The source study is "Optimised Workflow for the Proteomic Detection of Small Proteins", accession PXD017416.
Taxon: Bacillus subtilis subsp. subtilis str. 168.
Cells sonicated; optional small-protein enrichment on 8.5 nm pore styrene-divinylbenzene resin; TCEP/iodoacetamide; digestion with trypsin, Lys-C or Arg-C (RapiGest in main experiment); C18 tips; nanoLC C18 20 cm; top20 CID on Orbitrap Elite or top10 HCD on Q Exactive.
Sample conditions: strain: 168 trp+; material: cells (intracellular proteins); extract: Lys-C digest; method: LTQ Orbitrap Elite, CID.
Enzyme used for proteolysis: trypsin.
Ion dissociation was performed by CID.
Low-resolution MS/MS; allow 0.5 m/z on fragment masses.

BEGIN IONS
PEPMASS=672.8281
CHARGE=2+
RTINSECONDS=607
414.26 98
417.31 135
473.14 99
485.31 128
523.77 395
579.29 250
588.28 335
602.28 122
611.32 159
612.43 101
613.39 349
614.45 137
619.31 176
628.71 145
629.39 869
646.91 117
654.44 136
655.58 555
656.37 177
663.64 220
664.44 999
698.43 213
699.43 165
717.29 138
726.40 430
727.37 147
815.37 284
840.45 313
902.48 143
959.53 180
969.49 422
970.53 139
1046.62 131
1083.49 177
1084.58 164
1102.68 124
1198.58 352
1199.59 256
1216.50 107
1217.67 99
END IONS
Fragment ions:
414.26 b3
485.31 b4
602.28 y5-17
613.39 b5
614.45 b5 isotope
619.31 y5
663.64 precursor-18(2+)
698.43 a6
726.40 b6
727.37 b6 isotope
840.45 b7
969.49 b8
970.53 b8 isotope
1083.49 b9
1198.58 b10
1199.59 b10 isotope
Possible peptides: {"RAE(+57.02)AQINENDK": "weak", "(+57.02)-RAEAQINENDK": "very weak"}